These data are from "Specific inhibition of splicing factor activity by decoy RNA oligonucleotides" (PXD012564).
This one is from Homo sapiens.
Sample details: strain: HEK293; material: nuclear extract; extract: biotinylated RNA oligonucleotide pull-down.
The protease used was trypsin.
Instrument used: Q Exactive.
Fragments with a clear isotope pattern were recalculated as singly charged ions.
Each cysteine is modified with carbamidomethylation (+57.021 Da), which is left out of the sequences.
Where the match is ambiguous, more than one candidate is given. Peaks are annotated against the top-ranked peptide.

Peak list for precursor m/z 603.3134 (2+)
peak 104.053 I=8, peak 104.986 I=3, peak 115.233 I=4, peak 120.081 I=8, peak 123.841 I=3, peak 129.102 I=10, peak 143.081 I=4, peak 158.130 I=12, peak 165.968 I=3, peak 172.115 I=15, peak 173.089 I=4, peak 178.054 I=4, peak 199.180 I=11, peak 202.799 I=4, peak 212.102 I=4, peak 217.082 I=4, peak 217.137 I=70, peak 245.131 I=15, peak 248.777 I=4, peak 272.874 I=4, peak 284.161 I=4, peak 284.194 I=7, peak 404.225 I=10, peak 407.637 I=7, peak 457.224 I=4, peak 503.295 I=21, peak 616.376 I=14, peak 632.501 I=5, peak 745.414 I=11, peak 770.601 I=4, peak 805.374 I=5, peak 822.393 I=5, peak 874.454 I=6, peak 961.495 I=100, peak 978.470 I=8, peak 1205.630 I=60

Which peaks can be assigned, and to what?
104.053 [Imm-M]; 143.081 [int(AA)]; 217.082 [int(SE)]; 217.137 [a2]; 245.131 [b2]; 284.194 [int(LVA)]; 404.225 [y4]; 503.295 [y5]; 616.376 [y6]; 745.414 [y7]; 874.454 [y8]; 961.495 [y9]

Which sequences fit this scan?
1. MISEELVAASR - high

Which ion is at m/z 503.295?
The signal at m/z 503.295 is annotated y5: the last 5 residues (VAASR), charge 1+.

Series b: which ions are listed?
b2.